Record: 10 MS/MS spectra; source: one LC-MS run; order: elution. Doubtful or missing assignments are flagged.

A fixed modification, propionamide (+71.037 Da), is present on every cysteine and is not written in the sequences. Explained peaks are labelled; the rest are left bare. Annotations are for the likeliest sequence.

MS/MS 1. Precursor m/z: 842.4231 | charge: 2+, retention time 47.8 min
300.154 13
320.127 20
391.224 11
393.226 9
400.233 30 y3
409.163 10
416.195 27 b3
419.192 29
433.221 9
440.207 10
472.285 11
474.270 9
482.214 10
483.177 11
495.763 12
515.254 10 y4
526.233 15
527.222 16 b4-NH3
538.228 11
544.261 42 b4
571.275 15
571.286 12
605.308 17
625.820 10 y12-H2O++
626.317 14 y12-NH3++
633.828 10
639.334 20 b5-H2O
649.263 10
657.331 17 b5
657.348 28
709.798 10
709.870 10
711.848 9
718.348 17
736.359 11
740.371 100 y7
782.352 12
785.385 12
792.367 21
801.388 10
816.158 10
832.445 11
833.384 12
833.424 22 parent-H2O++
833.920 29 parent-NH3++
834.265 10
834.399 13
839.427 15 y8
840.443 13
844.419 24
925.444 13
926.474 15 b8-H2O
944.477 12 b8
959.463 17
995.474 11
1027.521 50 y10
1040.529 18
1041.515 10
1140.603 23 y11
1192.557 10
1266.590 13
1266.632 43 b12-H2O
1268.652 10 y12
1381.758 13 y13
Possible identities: {"QCLQLSTVPGADPQR": "near certain, 99%"}
PTMs: only the fixed ones
Mass error: -5.6 ppm
Cleavages seen: 8 of 14
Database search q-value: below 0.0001
Neutral mass: 1682.832 Da

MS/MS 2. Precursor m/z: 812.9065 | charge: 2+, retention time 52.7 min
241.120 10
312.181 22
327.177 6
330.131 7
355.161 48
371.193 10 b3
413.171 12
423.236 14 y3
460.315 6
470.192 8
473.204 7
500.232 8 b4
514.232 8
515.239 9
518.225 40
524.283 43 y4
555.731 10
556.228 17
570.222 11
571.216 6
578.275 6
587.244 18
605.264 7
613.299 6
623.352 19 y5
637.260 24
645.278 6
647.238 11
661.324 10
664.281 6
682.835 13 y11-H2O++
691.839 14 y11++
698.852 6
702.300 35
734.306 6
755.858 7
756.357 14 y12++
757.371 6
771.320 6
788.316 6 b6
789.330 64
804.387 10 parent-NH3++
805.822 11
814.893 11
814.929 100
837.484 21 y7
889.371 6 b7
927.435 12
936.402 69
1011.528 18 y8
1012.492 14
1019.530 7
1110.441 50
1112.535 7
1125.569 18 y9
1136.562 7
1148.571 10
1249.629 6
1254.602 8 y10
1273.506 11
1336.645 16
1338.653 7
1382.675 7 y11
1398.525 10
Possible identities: {"LEQENCTLVTTFR": "near certain, 99%"}
PTMs: only the fixed ones
Mass error: +3.6 ppm
Cleavages seen: 10 of 12
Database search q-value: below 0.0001
Neutral mass: 1623.798 Da
Probable second peptide in the scan: LCSTEEETAELLSK (2+, m/z 812.40): y4 460.315, b5 605.264, b6 734.306, y9 1019.530, y10 1148.571, y12 1336.645

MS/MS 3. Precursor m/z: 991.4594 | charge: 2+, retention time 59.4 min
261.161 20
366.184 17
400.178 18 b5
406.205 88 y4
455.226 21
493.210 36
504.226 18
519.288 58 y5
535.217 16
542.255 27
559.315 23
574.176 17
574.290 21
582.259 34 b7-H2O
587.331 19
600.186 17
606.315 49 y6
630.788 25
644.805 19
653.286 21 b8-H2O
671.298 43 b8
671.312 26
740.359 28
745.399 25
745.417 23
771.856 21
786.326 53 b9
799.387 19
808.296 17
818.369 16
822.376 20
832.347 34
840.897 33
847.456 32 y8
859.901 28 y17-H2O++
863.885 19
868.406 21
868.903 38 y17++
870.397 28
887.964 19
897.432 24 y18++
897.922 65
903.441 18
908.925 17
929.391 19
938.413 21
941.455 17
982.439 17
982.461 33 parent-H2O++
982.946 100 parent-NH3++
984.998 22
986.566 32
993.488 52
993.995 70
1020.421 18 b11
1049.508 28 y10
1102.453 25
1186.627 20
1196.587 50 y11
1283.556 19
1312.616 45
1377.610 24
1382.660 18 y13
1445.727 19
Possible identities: {"TSGGPEAADFSDQLSLGSSR": "near certain, 99%"}
PTMs: none
Mass error: +0.9 ppm
Cleavages seen: 12 of 19
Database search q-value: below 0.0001
Neutral mass: 1980.904 Da

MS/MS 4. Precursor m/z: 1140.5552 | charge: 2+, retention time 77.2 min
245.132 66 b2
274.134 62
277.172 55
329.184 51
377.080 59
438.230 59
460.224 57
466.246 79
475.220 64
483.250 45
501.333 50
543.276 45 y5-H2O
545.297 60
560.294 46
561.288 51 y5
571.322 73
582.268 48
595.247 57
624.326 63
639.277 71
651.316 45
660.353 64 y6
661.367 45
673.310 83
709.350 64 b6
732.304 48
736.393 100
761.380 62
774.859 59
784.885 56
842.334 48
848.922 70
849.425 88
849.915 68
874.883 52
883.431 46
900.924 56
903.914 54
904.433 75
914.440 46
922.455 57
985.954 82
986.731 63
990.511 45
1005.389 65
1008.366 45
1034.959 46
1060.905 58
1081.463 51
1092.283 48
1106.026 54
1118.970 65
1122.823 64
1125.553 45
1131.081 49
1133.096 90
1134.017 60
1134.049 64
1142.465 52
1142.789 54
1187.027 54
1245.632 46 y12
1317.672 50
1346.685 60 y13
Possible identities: {"IMM(ox)FIGGPATQGPGM(ox)VVGDELK": "very likely, 85%", "IM(ox)MFIGGPATQGPGM(ox)VVGDELK": "long shot, 5%"}
Localization is not certain.
PTMs: oxidation on M3 and oxidation on M15
Mass error: -1.8 ppm
Cleavages seen: 6 of 21
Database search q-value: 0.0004
Neutral mass: 2279.096 Da

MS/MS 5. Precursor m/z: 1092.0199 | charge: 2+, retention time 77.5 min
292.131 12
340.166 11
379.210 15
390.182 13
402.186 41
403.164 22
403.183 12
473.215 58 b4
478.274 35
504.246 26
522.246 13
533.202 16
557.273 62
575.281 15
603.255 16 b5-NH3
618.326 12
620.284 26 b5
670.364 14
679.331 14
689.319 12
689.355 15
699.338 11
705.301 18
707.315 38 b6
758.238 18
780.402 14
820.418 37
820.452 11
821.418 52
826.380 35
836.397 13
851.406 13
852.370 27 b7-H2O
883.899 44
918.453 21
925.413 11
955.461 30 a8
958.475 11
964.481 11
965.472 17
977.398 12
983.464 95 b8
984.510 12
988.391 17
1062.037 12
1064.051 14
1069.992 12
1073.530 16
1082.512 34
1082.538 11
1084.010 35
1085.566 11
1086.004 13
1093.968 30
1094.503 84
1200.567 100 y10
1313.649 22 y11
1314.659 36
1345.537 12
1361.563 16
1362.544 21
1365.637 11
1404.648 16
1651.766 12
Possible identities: {"CQVAFSYLPQNDDELELK": "very likely, 90%"}
PTMs: only the fixed ones
Mass error: +0.0 ppm
Cleavages seen: 5 of 17
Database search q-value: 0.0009
Neutral mass: 2182.025 Da

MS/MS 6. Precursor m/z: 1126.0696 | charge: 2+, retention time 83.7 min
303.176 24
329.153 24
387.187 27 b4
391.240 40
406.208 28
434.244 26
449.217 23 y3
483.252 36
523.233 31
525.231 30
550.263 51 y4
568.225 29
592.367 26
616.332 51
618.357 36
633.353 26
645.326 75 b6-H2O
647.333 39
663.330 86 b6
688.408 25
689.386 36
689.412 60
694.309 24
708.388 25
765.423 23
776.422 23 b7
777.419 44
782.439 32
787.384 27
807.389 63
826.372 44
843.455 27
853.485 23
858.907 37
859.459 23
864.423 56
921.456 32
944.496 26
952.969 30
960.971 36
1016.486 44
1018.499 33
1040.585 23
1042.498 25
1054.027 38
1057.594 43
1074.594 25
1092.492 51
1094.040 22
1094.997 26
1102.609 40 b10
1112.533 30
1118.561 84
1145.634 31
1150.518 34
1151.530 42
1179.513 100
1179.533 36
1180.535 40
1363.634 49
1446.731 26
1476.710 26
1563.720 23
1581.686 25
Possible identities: {"SLGELYILNVNDIQETCQK": "very likely, 90%"}
PTMs: only the fixed ones
Mass error: +2.0 ppm
Cleavages seen: 6 of 18
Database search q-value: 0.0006
Neutral mass: 2250.125 Da

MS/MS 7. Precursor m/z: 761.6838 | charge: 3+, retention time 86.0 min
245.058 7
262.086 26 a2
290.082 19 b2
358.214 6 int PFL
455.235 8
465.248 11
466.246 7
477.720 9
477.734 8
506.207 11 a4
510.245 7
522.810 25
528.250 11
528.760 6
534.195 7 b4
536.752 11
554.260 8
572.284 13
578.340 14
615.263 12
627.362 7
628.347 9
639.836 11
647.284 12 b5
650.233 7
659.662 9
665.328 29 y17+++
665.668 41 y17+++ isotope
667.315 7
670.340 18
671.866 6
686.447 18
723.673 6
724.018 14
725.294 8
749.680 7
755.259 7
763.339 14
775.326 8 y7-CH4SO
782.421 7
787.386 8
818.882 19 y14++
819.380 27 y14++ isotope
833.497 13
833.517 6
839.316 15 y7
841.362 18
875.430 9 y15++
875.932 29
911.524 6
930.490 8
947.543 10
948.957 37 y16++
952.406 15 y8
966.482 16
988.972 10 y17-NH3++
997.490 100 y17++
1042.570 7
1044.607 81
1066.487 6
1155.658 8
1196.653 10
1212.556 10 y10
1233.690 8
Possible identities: {"DCPFLISSHFLLDDGM(ox)ETR": "very likely, 90%"}
PTMs: oxidation on M16
Mass error: -2.3 ppm
Cleavages seen: 7 of 18
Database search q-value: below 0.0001
Neutral mass: 2282.030 Da

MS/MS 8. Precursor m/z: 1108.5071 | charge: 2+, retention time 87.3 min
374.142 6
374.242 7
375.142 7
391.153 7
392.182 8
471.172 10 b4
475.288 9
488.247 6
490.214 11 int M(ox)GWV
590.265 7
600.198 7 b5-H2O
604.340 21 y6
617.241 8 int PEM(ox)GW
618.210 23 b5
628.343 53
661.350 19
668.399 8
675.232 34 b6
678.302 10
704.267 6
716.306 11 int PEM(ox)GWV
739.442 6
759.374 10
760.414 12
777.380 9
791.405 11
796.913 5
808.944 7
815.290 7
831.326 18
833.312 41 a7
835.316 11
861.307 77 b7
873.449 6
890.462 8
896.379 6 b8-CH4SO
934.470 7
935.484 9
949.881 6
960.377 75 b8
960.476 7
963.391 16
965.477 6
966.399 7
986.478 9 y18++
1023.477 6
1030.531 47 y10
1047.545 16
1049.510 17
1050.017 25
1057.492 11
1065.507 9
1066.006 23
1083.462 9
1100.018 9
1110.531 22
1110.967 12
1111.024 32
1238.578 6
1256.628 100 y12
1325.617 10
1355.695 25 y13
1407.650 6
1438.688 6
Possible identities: {"(ac)-SDPEM(ox)GWVPEPPTMTLGASR": "very likely, 90%"}
PTMs: acetylation on the N-terminus and oxidation on M5
Mass error: +3.2 ppm
Cleavages seen: 8 of 19
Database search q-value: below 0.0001
Neutral mass: 2215.000 Da
Probable second peptide in the scan: DLYANTVLSGGTTMYPGIADR (2+, m/z 1108.04): b3 392.182, y6 628.343, b7 777.380, y7 791.405, b8 890.462, y12 1238.578, y13 1325.617

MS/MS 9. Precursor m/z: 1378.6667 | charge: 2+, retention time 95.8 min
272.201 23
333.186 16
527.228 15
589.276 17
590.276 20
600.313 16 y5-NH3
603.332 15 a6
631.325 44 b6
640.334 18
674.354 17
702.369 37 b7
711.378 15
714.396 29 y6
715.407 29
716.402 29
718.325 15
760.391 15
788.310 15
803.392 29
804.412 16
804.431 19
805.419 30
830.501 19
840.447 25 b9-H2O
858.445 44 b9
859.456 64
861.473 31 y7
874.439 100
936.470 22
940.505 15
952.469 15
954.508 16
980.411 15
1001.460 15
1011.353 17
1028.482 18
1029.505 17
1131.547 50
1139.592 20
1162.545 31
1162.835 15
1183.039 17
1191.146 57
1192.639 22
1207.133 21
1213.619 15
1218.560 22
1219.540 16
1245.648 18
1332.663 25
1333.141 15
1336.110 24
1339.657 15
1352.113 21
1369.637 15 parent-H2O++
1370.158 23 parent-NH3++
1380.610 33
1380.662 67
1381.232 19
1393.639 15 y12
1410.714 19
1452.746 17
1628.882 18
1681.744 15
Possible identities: {"ELTSSLAGVGDVSFDSDSQFPLDELK": "toss-up, 60%", "none of these": "toss-up, 40%"}
Neutral mass: 2755.319 Da

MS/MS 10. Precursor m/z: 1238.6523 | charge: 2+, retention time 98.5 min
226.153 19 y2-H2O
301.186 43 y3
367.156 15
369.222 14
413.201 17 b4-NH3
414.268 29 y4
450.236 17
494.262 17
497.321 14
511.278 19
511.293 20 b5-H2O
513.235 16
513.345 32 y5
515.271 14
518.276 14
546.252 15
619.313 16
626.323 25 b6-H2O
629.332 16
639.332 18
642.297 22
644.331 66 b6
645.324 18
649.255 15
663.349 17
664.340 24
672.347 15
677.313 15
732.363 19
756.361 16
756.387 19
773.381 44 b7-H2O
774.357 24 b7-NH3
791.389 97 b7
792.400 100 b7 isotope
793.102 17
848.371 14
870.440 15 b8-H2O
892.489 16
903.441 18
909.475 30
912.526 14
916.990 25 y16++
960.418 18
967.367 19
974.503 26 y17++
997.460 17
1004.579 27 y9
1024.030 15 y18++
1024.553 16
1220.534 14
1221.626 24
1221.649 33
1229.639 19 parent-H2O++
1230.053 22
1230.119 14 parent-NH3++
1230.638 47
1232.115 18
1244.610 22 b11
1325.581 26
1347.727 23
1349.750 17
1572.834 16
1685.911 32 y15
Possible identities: {"LQTSVDFPLENLDLSQYVIGPK": "very likely, 90%"}
PTMs: none
Mass error: +0.1 ppm
Cleavages seen: 9 of 21
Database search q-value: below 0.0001
Neutral mass: 2475.290 Da

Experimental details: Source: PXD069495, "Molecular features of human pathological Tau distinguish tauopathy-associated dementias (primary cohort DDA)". The origin of the sample is Homo sapiens. Sample details: material: cerebral cortex; clinical group: chronic traumatic encephalopathy; extract: sarkosyl-insoluble fraction. Protease: trypsin. Spectrometer: timsTOF Pro.